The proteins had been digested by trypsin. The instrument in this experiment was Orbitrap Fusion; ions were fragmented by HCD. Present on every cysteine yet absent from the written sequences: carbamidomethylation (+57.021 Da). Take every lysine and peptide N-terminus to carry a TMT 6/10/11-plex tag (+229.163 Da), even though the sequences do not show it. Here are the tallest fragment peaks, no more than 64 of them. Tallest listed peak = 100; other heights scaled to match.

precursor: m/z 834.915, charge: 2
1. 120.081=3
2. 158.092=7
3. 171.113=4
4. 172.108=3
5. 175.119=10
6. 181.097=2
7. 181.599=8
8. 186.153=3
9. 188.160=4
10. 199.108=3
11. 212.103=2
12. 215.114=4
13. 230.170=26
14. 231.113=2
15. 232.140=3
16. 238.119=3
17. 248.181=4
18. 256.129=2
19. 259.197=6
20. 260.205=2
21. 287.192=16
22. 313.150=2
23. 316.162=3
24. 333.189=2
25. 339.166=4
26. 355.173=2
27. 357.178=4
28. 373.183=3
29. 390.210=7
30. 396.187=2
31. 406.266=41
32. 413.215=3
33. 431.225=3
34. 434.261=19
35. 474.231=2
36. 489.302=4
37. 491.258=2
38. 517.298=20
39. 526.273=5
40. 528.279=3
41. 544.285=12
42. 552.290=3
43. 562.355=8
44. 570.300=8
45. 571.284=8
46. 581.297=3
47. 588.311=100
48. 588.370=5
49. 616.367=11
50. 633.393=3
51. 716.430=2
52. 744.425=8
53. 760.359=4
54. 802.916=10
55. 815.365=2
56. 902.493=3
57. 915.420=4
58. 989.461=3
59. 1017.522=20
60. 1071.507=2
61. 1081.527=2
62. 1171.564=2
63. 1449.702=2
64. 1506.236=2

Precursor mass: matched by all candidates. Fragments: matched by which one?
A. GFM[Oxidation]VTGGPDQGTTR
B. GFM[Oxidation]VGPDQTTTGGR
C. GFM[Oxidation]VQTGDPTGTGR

Choose C, GFM[Oxidation]VQTGDPTGTGR. Matched b and y ions per candidate: 5 for A, 8 for B and 12 for C.

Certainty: almost certain
Peak annotations:
- imm(F), 120.081
- y1-NH3, 158.092
- internal PT-CO, 171.113
- y1, 175.119
- internal PT-H2O, 181.097
- internal PT, 199.108
- y2-NH3, 215.114
- intact tag, 230.170
- y2, 232.140
- internal PTG-H2O, 238.119
- internal PTG, 256.129
- a1, 259.197
- b1, 287.192
- y3-NH3, 316.162
- y3, 333.189
- internal PTGT, 357.178
- y4-NH3, 373.183
- y4, 390.210
- a2, 406.266
- b2, 434.261
- y5-NH3, 474.231
- y5, 491.258
- b3-CH4SO, 517.298
- y6-H2O, 570.300
- y6-NH3, 571.284
- b3, 581.297
- y6, 588.311
- b4-CH4SO, 616.367
- b5-CH4SO, 744.425
- y8, 760.359
- prec-CH4SO++, 802.916
- b7-CH4SO, 902.493
- y10, 989.461
- b8-CH4SO, 1017.522
- y11-NH3, 1071.507
- b8, 1081.527
- y12-CH4SO, 1171.564